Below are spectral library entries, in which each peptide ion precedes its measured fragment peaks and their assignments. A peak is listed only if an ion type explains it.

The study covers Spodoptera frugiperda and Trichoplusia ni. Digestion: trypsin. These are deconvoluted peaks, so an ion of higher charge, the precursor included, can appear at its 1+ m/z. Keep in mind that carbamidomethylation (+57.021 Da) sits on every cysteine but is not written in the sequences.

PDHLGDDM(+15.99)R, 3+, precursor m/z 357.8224
110.072:1.000 [immonium H]|112.087:0.032 [immonium R-17]|158.093:0.063 [y1-17]|161.579:0.120 [y2^2+]|175.119:0.188 [y1]|
175.577:0.060 [b3^2+]|195.076:0.187 [b2-18]|258.156:0.683 [y2-64]|304.141:0.046 [y2-18]|322.154:0.210 [y2]|
332.135:0.048 [b3-18]|350.146:0.507 [b3]|366.178:0.065 [internal-DHL]|373.183:0.173 [y3-64]|423.196:0.028 [internal-DHLG]|
437.181:0.051 [y3]|488.210:0.100 [y4-64]|520.252:0.043 [b5]|545.232:0.426 [y5-64]|552.209:0.028 [y4]|
609.229:0.116 [y5]|635.279:0.092 [b6]|658.316:0.134 [y6-64]|722.309:0.029 [y6]|750.308:0.036 [b7]|
910.400:0.038 [y8-64]
Confidence: 99%

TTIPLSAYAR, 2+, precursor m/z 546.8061
136.076:0.096 [immonium Y]|141.066:0.032 [internal-SA-18]|158.092:0.028 [y1-17]|159.077:0.019 [internal-SA]|175.107:0.085 [a2]|
175.119:0.146 [y1]|183.114:0.018 [internal-LS-18]|183.149:0.214 [internal-IP-28]|185.092:0.287 [b2-18]|187.144:0.030 [internal-TI-28]|
197.129:0.025 [internal-TI-18]|201.124:0.056 [internal-LS]|203.103:0.180 [b2]|211.144:0.090 [internal-IP]|215.139:0.017 [internal-TI]|
229.130:0.016 [y2-17]|246.156:0.015 [y2]|298.176:0.124 [b3-18]|322.139:0.016 [internal-SAY]|369.213:0.031 [internal-PLSA]|
392.193:0.021 [y3-17]|409.219:0.025 [y3]|480.257:0.043 [y4]|532.277:0.017 [internal-PLSAY]|567.289:0.312 [y5]|
680.371:0.172 [y6]|759.415:0.053 [y7-18]|760.399:0.044 [y7-17]|777.425:1.000 [y7]|890.509:0.068 [y8]
Confidence: 99%

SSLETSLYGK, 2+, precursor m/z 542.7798
129.103:0.829 [y1-18]|130.087:0.394 [y1-17]|136.076:0.709 [immonium Y]|147.077:0.683 [a2]|147.113:0.655 [y1]|
157.061:0.130 [b2-18]|173.129:0.592 [internal-SL-28]|175.072:0.468 [b2]|183.113:0.097 [internal-SL-18]|186.124:0.217 [y2-18]|
187.110:0.083 [y2-17]|201.124:0.289 [internal-SL]|204.135:0.812 [y2]|215.139:0.478 [internal-LE-28]|243.134:0.284 [internal-LE]|
270.145:0.476 [b3-18]|284.161:0.279 [y5^2+]|302.171:0.115 [internal-TSL]|326.171:0.146 [y6-17^2+]|367.198:1.000 [y3]|
421.209:0.098 [internal-SLYG]|431.215:0.075 [internal-SLET]|480.283:0.201 [y4]|567.316:0.281 [y5]|668.362:0.758 [y6]|
779.394:0.337 [y7-18]|797.405:0.605 [y7]|910.490:0.254 [y8]
Confidence: 99%

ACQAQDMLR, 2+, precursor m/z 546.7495
133.043:0.240 [immonium C(cam)]|158.092:0.090 [y1-17]|175.119:0.624 [y1]|200.102:0.091 [internal-QA]|204.080:0.306 [a2]|
232.075:0.489 [b2]|271.174:0.137 [y2-17]|288.202:0.215 [y2]|289.096:0.152 [internal-CQ]|315.131:0.089 [internal-AQD]|
360.132:0.156 [b3]|375.131:0.054 [internal-QDM]|419.243:0.600 [y3]|534.269:0.337 [y4]|644.316:0.073 [y5-18]|
645.301:0.167 [y5-17]|662.327:0.424 [y5]|716.337:0.053 [y6-17]|733.364:1.000 [y6]|843.412:0.345 [y7-18]|
844.398:0.557 [y7-17]|861.422:0.783 [y7]
Confidence: 99%

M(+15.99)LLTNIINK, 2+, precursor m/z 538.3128
129.102:0.361 [y1-18]|130.086:0.106 [y1-17]|147.113:0.202 [y1]|197.129:0.192 [b2-64]|233.132:1.000 [a2]|
244.129:0.116 [y2-17]|261.127:0.342 [b2]|261.156:0.543 [y2]|310.212:0.156 [b3-64]|311.172:0.084 [internal-LTN-18]|
329.182:0.402 [internal-LTN]|374.207:0.133 [b3]|374.241:0.196 [y3]|442.267:0.219 [internal-LLTN]|487.325:0.069 [y4]|
525.303:0.049 [b5-64]|601.367:0.093 [y5]|638.388:0.098 [b6-64]|702.414:0.325 [y6]|815.499:0.291 [y7]|
928.586:0.047 [y8]
Confidence: 99%